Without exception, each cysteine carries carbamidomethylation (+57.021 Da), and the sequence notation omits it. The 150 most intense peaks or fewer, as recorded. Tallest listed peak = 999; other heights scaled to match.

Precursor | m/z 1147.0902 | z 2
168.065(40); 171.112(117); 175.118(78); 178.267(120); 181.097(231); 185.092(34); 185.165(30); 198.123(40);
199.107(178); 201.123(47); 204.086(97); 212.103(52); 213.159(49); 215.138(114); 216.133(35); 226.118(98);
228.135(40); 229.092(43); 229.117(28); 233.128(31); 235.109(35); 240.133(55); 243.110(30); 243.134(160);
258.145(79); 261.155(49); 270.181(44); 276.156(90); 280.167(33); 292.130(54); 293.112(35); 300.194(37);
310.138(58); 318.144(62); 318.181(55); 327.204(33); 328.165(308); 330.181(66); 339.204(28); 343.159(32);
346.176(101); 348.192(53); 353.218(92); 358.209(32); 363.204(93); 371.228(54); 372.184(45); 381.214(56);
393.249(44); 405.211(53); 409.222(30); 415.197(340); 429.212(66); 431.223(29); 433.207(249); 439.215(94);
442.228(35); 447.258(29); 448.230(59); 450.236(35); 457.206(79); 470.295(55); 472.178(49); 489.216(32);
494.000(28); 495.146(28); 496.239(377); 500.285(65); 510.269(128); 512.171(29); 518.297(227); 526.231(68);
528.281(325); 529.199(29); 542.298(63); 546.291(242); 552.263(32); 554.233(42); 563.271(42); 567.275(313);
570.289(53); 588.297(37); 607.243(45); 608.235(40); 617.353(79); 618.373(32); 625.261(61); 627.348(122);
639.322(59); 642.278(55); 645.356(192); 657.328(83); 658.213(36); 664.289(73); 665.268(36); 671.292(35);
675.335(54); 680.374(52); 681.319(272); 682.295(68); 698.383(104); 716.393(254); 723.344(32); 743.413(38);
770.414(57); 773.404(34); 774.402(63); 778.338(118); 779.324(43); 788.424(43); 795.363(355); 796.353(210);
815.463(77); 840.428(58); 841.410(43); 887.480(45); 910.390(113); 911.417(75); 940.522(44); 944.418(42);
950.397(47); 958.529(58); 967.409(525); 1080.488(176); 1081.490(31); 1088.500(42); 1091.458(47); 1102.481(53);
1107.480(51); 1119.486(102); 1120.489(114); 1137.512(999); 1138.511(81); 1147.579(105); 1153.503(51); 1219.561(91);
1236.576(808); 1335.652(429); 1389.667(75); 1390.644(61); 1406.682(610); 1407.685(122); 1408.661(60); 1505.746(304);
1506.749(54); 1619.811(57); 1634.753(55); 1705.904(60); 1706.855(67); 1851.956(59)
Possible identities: {"LEPTFSLVAVVGLGDNNAGYEK": 0.99}
Modifications: none | Calculated mass: 2292.1638 Da | Error: +0.9 ppm | Cleavages seen: 17 of 21 | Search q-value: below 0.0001 | Observed mass: 2292.166 Da
Peak assignments: 171.112 = VA internal | 181.097 = PT-18 internal | 185.165 = LV-28 internal | 199.107 = PT internal | 201.123 = SL internal | 213.159 = LV internal | 215.138 = a2 | 228.135 = GLG internal | 229.092 = NN internal | 235.109 = FS internal | 243.110 = NAG internal | 243.134 = b2 | 258.145 = y2-18 | 270.181 = VAV internal | 276.156 = y2 | 292.130 = AGY internal | 293.112 = YE internal | 327.204 = AVVG internal | 328.165 = PTF-18 internal | 330.181 = FSL-18 internal | 343.159 = GLGD internal | 346.176 = PTF internal | 348.192 = FSL internal | 371.228 = SLVA internal | 433.207 = PTFS internal | 439.215 = y3 | 447.258 = FSLV internal | 496.239 = y4 | 546.291 = PTFSL internal | 567.275 = y5 | 570.289 = b5-18 | 588.297 = b5 | 645.356 = PTFSLV internal | 657.328 = b6-18 | 664.289 = y6-17 | 675.335 = b6 | 681.319 = y6 | 770.414 = b7-18 | 778.338 = y7-17 | 788.424 = b7 | 795.363 = y7 | 887.480 = b8 | 910.390 = y8 | 940.522 = b9-18 | 950.397 = y9-17 | 958.529 = b9 | 967.409 = y9 | 1080.488 = y10 | 1081.490 = y10 iso1 | 1119.486 = y11-18 | 1120.489 = y11-17 | 1137.512 = y11 | 1138.511 = y11 iso1 | 1219.561 = y12-17 | 1236.576 = y12 | 1335.652 = y13 | 1389.667 = y14-17 | 1406.682 = y14 | 1407.685 = y14 iso1 | 1505.746 = y15 | 1506.749 = y15 iso1

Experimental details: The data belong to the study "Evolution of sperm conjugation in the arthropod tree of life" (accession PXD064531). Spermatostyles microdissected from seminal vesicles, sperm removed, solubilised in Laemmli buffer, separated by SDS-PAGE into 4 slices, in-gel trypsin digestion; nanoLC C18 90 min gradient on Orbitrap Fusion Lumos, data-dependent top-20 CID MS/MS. Conditions of this sample: organism: Cuerna striata; material: spermatostyles (pooled from several males); extract: SDS-PAGE gel slice, in-gel tryptic digest; fraction: gel slice 2. The protease here was trypsin. Instrument of acquisition: Orbitrap Fusion Lumos.